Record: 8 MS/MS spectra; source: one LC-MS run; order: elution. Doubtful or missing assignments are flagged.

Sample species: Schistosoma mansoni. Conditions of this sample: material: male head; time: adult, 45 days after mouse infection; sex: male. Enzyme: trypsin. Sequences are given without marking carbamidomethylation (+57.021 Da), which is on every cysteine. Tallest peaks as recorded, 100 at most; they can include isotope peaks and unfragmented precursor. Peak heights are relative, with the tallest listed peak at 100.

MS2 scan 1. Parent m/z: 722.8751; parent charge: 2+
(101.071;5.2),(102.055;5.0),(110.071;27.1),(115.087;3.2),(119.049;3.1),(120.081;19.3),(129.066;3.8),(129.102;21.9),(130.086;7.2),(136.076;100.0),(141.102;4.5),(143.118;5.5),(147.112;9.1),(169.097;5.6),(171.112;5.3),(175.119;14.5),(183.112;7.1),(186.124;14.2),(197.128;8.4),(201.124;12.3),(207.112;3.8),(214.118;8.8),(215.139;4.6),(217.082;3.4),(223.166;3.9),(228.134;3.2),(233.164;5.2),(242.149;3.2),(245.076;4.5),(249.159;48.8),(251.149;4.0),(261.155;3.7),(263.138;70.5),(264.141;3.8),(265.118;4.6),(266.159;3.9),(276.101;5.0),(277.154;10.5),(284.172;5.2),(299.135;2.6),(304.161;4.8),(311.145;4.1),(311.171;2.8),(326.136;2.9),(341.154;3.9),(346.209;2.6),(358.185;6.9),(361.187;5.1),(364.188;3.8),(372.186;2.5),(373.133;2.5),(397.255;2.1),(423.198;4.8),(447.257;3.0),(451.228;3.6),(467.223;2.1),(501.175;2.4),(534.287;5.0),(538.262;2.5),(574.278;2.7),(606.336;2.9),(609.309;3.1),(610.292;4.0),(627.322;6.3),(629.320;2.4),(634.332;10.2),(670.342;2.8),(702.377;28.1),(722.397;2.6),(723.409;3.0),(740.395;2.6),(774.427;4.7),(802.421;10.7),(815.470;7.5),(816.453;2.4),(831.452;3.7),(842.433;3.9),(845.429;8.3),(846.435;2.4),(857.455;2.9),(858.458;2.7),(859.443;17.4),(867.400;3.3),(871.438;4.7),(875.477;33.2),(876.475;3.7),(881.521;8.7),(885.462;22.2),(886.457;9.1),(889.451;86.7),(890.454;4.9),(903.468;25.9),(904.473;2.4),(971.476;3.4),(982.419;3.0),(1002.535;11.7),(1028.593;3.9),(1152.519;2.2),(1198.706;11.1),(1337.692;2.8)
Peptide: NVFIEATGTDLHK (confidence 90%)
Mods: none
Matched peaks: {"147.112": "y1", "284.172": "y2", "397.255": "y3", "670.342": "y6", "842.433": "y8", "971.476": "y9", "214.118": "b2", "361.187": "b3", "129.102": "y1-H2O", "130.086": "y1-NH3", "266.159": "y2-H2O", "186.124": "a2", "102.055": "immonium E", "110.071": "immonium H", "120.081": "immonium F"}

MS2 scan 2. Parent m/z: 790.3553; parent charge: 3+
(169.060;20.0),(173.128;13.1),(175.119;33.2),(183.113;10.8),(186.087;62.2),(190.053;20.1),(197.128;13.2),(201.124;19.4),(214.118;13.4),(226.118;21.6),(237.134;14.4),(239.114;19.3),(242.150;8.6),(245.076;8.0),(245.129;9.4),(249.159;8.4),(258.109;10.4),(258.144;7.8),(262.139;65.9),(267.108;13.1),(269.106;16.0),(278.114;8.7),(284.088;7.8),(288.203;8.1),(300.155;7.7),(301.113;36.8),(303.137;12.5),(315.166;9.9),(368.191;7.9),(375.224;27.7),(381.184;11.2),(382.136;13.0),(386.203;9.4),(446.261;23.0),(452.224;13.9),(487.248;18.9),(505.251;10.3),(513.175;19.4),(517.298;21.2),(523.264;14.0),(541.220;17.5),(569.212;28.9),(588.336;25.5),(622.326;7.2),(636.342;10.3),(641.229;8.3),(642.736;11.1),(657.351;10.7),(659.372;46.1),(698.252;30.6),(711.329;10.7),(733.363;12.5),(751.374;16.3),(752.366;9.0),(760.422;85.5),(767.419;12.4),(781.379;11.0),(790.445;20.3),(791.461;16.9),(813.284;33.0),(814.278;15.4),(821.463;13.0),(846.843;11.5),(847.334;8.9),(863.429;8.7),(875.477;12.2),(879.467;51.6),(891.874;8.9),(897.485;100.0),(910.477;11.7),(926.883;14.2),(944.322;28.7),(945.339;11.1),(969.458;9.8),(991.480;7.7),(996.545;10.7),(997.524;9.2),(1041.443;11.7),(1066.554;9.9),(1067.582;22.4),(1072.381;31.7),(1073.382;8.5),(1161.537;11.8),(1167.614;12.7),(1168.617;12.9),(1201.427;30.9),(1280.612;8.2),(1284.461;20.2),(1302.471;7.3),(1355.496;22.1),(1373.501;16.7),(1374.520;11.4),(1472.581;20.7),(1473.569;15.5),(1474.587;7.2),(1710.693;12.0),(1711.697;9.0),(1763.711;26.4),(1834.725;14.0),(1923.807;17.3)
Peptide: NADMHEDMQETAVHTAAAALDK (confidence 98%)
Mods: none
Matched peaks: {"262.139": "y2", "375.224": "y3", "446.261": "y4", "517.298": "y5", "588.336": "y6", "659.372": "y7", "760.422": "y8", "897.485": "y9", "996.545": "y10", "1067.582": "y11", "1168.617": "y12", "969.458": "y18++", "186.087": "b2", "301.113": "b3", "569.212": "b5", "698.252": "b6", "813.284": "b7", "944.322": "b8", "1072.381": "b9", "1201.427": "b10", "1302.471": "b11", "1373.501": "b12", "1472.581": "b13", "1710.693": "b15", "926.883": "b17++", "1923.807": "b18", "879.467": "y9-H2O", "169.060": "b2-NH3", "284.088": "b3-NH3", "1284.461": "b11-H2O", "642.736": "b11-H2O++", "1355.496": "b12-H2O", "846.843": "b15-H2O++", "847.334": "b15-NH3++", "1763.711": "b16-H2O", "1834.725": "b17-H2O", "541.220": "a5", "214.118": "internal-AAA", "237.134": "internal-VH", "239.114": "internal-HT", "245.076": "internal-ED", "258.109": "internal-QE", "267.108": "internal-HE", "269.106": "internal-MH", "300.155": "internal-ALD", "315.166": "internal-TAAA", "382.136": "internal-HED", "513.175": "internal-DMHE", "1073.382": "b9 isotope", "1711.697": "b15 isotope"}

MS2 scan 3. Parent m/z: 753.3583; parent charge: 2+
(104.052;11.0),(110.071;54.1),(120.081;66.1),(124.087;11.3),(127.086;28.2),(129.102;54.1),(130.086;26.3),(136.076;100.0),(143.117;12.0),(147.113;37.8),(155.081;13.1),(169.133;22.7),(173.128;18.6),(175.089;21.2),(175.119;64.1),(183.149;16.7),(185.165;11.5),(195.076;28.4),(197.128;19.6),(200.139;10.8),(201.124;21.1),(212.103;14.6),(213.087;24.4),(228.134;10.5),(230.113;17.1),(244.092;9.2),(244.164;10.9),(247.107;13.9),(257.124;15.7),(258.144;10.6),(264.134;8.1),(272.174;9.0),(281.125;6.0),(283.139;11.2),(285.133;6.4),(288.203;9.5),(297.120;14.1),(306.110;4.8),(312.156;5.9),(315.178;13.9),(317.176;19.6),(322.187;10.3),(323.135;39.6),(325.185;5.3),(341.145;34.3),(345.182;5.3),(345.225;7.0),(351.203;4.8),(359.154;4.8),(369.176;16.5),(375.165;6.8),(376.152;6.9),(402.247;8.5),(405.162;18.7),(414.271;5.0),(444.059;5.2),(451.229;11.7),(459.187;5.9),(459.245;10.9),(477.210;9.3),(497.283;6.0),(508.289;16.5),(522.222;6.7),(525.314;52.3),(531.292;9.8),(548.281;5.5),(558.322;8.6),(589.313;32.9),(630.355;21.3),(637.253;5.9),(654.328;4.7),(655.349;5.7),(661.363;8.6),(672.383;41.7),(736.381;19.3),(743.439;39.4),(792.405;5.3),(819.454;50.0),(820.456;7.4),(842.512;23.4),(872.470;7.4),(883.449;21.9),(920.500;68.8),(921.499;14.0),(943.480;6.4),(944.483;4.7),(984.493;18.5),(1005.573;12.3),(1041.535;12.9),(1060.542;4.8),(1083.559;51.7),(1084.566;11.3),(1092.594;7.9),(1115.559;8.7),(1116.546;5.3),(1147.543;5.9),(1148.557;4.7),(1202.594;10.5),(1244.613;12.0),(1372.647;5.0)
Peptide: ETQYTFFPM(ox)AVR (confidence 99%)
Mods: oxidation on M9
Matched peaks: {"175.119": "y1", "345.225": "y3", "589.313": "y5", "736.381": "y6", "883.449": "y7", "984.493": "y8", "359.154": "b3", "522.222": "b4", "525.314": "y5-CH4SO", "672.383": "y6-CH4SO", "819.454": "y7-CH4SO", "920.500": "y8-CH4SO", "1083.559": "y9-CH4SO", "213.087": "b2-H2O", "341.145": "b3-H2O", "104.052": "immonium M", "120.081": "immonium F", "136.076": "immonium Y", "820.456": "y7-CH4SO isotope", "921.499": "y8-CH4SO isotope", "1084.566": "y9-CH4SO isotope"}

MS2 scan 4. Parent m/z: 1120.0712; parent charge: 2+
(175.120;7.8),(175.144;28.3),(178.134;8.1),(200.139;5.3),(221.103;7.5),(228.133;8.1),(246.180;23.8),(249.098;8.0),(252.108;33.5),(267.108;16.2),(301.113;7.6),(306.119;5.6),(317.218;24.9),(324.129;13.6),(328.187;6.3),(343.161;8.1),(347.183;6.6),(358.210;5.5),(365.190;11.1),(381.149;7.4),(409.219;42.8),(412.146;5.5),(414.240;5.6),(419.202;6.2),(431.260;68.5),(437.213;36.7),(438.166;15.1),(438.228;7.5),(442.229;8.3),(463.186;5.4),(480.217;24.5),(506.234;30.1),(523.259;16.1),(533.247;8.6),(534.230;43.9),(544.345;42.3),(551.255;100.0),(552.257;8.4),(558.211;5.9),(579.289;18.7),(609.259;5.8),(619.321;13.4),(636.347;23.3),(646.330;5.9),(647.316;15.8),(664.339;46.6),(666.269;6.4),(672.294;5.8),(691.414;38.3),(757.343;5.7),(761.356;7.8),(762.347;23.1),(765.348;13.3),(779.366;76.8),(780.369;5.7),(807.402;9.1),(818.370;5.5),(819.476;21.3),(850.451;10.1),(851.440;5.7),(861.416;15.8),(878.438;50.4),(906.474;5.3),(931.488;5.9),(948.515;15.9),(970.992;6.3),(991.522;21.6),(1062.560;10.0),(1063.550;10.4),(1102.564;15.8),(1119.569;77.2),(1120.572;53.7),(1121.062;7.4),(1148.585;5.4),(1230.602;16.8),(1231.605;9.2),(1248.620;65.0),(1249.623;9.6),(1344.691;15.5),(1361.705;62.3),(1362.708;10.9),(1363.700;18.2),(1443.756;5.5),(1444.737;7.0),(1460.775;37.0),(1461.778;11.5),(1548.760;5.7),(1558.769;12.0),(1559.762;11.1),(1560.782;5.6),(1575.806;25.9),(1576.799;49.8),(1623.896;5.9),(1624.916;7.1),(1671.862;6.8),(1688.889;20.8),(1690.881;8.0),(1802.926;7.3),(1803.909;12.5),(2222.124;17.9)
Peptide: THIGERSPIENADQLQRFK (confidence 75%)
Matched peaks: {"691.414": "y5", "819.476": "y6", "1248.620": "y10", "1361.705": "y11", "851.440": "y14++", "409.219": "b4", "878.438": "b8", "991.522": "b9", "1230.602": "y10-H2O", "1344.691": "y11-NH3", "221.103": "b2-H2O", "861.416": "b8-NH3", "1102.564": "b10-H2O", "850.451": "a8", "301.113": "internal-NAD", "437.213": "internal-HIGE", "1231.605": "y10-H2O isotope", "1249.623": "y10 isotope", "1362.708": "y11 isotope", "1363.700": "y11 2nd isotope"}

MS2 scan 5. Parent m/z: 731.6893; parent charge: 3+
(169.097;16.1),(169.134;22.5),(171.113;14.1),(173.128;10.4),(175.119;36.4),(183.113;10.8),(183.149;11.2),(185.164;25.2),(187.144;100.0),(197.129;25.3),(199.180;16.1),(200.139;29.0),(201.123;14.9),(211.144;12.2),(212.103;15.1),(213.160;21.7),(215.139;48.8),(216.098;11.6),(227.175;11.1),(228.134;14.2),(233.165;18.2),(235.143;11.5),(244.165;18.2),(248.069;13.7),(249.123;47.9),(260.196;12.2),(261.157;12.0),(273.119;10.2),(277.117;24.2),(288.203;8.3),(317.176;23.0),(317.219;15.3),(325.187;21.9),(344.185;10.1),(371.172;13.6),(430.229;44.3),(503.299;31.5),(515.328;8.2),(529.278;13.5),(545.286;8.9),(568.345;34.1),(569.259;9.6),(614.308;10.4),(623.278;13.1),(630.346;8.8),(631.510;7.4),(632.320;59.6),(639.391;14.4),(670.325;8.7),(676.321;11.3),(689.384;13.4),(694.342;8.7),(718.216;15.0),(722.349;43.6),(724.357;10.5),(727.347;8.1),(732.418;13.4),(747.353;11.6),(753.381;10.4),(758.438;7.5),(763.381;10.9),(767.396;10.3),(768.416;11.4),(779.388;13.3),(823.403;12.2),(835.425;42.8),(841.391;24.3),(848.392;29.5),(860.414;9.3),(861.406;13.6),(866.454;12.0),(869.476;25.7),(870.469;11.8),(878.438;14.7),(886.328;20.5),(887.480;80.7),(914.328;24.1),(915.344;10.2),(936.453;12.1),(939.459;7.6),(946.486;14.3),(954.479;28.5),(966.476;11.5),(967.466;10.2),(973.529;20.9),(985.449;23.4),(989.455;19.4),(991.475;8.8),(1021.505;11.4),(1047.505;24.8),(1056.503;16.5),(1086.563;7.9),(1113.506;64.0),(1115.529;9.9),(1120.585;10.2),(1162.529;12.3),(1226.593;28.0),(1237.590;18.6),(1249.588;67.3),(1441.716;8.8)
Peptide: FETGNGFTLLGAHTDSPCLR (confidence 90%)
Mods: only the fixed ones
Matched peaks: {"175.119": "y1", "288.203": "y2", "545.286": "y4", "632.320": "y5", "747.353": "y6", "848.392": "y7", "985.449": "y8", "1113.506": "y10", "1226.593": "y11", "277.117": "b2", "614.308": "y5-H2O", "249.123": "a2"}
Looks chimeric with: LTSDCPTWWGLK (2+, m/z 732.35): b2 215.139, y2 260.196, y3 317.219, y4 503.299, y7 887.480, y8 1047.505, y9 1162.529

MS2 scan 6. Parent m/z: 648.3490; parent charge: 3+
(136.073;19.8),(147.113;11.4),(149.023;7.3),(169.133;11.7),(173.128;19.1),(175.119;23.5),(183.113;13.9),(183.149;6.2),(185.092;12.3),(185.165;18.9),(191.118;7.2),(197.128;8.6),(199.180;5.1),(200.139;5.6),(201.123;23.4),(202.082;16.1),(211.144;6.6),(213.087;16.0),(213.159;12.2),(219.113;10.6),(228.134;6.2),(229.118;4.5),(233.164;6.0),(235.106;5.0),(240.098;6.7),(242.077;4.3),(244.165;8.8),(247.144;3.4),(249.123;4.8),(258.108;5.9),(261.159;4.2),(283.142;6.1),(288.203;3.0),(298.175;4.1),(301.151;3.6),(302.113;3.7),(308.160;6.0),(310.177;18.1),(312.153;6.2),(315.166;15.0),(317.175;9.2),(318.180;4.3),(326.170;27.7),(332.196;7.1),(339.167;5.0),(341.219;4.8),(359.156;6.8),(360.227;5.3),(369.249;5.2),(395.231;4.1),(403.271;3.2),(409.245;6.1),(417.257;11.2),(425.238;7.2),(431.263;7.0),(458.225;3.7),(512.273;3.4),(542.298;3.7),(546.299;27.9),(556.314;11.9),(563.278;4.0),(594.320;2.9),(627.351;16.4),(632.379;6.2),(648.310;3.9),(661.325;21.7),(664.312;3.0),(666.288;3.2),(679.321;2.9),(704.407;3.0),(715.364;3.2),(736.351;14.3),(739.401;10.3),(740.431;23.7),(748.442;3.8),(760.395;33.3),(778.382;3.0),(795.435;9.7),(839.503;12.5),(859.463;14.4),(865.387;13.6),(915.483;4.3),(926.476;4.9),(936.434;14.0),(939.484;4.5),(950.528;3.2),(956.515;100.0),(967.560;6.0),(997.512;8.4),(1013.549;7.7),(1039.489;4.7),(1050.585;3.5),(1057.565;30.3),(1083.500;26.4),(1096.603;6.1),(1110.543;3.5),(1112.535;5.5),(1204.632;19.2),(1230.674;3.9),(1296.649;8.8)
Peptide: DPLVSNLFTPVVDEGGKR (confidence 99%)
Mods: none
Matched peaks: {"175.119": "y1", "417.257": "y4", "546.299": "y5", "661.325": "y6", "760.395": "y7", "859.463": "y8", "956.515": "y9", "1057.565": "y10", "1204.632": "y11", "213.087": "b2", "326.170": "b3", "425.238": "b4", "512.273": "b5", "739.401": "b7", "939.484": "y9-NH3", "308.160": "b3-H2O", "185.092": "a2", "298.175": "a3", "283.142": "internal-VSN-H2O", "301.151": "internal-VSN", "315.166": "internal-SNL"}
Looks chimeric with: VTEQVLAFVYK (2+, m/z 648.86): y1 147.113, b2 201.123, y2 310.177, y3 409.245, b4 458.225, y4 556.314, y5 627.351, y6 740.431, y7 839.503, y8 967.560, y9 1096.603

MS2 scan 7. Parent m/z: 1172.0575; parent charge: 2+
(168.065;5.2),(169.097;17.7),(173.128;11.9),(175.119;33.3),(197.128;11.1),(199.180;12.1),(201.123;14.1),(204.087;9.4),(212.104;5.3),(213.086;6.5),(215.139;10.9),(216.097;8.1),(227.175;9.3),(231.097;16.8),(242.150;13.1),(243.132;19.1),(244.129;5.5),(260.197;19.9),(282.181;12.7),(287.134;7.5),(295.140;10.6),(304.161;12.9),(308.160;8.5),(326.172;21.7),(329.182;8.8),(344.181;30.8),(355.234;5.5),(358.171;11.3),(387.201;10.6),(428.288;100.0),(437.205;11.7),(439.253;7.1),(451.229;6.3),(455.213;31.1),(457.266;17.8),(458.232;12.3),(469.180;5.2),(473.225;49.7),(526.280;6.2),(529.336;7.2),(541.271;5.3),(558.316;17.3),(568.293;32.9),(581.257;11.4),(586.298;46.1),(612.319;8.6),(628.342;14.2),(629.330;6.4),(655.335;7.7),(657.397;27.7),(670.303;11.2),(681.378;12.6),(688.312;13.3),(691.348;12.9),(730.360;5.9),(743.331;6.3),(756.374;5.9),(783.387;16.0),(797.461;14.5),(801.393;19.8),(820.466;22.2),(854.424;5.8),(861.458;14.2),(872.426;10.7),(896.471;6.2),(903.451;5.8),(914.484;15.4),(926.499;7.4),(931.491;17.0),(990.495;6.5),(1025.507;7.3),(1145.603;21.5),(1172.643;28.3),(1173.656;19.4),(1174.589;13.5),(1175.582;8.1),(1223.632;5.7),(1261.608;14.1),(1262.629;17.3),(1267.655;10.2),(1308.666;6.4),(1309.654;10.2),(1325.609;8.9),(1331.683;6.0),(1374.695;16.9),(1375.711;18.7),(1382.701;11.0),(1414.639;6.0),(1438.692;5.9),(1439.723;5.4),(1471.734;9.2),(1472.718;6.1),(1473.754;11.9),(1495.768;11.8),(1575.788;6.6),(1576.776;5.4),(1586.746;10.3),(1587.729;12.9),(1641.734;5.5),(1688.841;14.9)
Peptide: SIWANNADYCSLQYAGTPALK (confidence 99%)
Mods: only the fixed ones
Matched peaks: {"260.197": "y2", "428.288": "y4", "529.336": "y5", "657.397": "y7", "820.466": "y8", "1308.666": "y12", "1471.734": "y13", "1586.746": "y14", "201.123": "b2", "387.201": "b3", "458.232": "b4", "931.491": "y9-NH3", "173.128": "a2", "282.181": "internal-PAL", "329.182": "internal-SLQ"}

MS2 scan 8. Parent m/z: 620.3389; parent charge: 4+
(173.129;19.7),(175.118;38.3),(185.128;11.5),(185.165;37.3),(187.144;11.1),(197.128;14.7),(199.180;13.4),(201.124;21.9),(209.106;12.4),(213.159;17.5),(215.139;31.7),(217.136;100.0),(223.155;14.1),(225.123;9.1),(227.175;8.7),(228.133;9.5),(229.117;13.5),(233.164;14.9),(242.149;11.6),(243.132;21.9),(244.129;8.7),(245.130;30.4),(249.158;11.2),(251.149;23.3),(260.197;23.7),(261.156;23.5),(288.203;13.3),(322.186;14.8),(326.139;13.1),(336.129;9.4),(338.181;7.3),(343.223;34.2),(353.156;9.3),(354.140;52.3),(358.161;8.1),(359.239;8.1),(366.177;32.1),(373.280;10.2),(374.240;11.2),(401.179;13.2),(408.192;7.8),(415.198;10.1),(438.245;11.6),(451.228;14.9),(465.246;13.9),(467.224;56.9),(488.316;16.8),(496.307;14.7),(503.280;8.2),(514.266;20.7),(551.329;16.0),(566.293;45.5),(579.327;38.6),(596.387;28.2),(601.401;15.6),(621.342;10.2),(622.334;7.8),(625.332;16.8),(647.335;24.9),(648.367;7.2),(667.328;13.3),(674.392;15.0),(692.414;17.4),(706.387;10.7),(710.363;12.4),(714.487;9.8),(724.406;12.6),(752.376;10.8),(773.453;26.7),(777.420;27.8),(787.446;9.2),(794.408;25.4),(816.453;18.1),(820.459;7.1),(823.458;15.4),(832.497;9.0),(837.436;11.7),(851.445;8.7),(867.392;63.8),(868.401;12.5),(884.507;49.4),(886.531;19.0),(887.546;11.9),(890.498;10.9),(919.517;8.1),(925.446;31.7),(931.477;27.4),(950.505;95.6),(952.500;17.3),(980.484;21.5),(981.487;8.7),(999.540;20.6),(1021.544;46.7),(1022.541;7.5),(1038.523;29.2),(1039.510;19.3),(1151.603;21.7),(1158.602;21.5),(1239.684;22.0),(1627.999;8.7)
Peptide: VEHVIQALVAM(ox)LHAPEVEHALR (confidence 99%)
Mods: oxidation on M11
Matched peaks: {"175.118": "y1", "288.203": "y2", "359.239": "y3", "496.307": "y4", "625.332": "y5", "724.406": "y6", "950.505": "y8", "1021.544": "y9", "1158.602": "y10", "851.445": "y15++", "229.117": "b2", "366.177": "b3", "465.246": "b4", "706.387": "b6", "777.420": "b7", "890.498": "b8", "201.124": "a2", "338.181": "a3", "322.186": "internal-LHA", "358.161": "internal-EVE", "451.228": "internal-EHAL", "1022.541": "y9 isotope"}